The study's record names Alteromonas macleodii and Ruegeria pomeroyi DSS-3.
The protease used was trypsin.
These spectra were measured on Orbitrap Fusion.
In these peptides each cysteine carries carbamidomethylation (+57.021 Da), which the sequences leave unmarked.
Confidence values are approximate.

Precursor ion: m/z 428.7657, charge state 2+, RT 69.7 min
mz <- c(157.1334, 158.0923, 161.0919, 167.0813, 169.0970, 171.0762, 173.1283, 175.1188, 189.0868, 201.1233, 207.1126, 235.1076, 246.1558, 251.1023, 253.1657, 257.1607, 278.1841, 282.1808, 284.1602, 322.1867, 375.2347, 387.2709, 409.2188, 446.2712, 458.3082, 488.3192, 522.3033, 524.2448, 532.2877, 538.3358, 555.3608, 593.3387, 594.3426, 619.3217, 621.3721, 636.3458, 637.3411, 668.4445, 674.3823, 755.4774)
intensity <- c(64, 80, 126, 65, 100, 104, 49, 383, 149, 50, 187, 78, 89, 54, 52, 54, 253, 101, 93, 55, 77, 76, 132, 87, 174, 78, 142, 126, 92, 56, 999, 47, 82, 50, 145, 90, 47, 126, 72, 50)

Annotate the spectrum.
175.1188 y_1 +R, 387.2709 y_3 +LV, 458.3082 y_4 +A, 555.3608 y_5 +P, 278.1841 y_5^2, 668.4445 y_6 +L, 755.4774 y_7 +S, 189.0868 b_2 +TS, 158.0923 y_1-NH3, 257.1607 y_2-NH3, 538.3358 y_5-NH3, 171.0762 b_2-H2O, 284.1602 b_3-H2O, 161.0919 a_2, 169.0970 internal PA, 173.1283 internal SL-CO, 201.1233 internal SL, 282.1808 internal LPA

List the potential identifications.
* TSLPALVR, probability 0.99

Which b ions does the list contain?
b2.

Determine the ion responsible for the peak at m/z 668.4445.
Identity of m/z 668.4445: y_6 - the last 6 residues (LPALVR), charge 1+.